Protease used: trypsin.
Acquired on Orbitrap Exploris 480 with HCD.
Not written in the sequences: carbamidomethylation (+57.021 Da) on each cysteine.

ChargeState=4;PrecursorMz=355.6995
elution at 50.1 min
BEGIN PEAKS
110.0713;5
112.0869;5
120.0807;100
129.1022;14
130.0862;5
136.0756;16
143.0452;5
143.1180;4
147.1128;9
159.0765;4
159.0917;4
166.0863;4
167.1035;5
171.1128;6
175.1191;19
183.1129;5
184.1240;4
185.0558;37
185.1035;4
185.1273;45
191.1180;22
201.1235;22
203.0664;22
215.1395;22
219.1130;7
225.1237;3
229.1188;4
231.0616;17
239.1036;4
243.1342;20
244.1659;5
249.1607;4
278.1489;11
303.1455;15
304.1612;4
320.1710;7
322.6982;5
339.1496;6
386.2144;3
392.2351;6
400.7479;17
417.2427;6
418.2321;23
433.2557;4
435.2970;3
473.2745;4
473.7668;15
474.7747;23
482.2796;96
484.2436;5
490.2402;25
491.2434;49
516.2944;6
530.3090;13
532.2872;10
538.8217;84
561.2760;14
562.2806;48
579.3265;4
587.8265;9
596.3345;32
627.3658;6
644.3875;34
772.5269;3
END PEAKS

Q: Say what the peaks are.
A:
ion	m/z
y1	147.1128
y2	244.1659
y5	644.3875
y5++	322.6982
y6++	400.7479
y7++	482.2796
y8++	538.8217
y9++	596.3345
b2	229.1188
y1-H2O	129.1022
y1-NH3	130.0862
y4-NH3	530.3090
y5-NH3	627.3658
y6-NH3++	392.2351
y7-NH3++	473.7668
y9-NH3++	587.8265
a2	201.1235
int(DD-CO)	203.0664
int(DD)	231.0616
int(YR)	320.1710
int(LYR)	433.2557
imm(R-NH3)	112.0869
imm(F)	120.0807
imm(Y)	136.0756

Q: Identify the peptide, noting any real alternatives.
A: IDDLYRPFRPK
Assignment confidence: 99%

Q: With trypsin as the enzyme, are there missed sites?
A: Zero.

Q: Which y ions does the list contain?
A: y1, y2, y5, y6, y7, y8 and y9.

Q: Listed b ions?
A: b2.